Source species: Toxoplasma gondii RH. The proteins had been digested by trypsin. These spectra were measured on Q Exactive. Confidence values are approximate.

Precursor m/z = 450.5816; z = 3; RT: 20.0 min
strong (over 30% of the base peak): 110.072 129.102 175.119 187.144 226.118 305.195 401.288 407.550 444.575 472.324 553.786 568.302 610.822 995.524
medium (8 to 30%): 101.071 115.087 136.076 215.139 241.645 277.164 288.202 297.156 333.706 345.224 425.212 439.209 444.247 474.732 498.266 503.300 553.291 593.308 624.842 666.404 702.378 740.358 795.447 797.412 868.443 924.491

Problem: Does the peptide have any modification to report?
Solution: No reportable modification.

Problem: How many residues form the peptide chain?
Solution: It has 12 residues.

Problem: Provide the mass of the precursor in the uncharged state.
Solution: By the relation M = (m/z − 1.00728) × 3, M is 1348.723 Da.

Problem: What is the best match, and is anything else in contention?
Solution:
* TLARPEEAHVAR [95%]

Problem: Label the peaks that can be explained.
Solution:
immonium H 110.072
y(1) 175.119
a(2) 187.144
b(2) 215.139
y(4)++ 241.645
y(5)++ 277.164
y(3) 345.224
precursor-H2O+++ 444.575
y(10)++ 568.302
y(11)++ 624.842
b(7) 797.412
Apparently also in the isolation window: KPQAEEGHALLR, charge 3, m/z 450.25; its peaks: y(2) 288.202, y(3) 401.288, y(4) 472.324, y(6) 666.404, b(7) 740.358, y(7) 795.447, y(8) 924.491, y(9) 995.524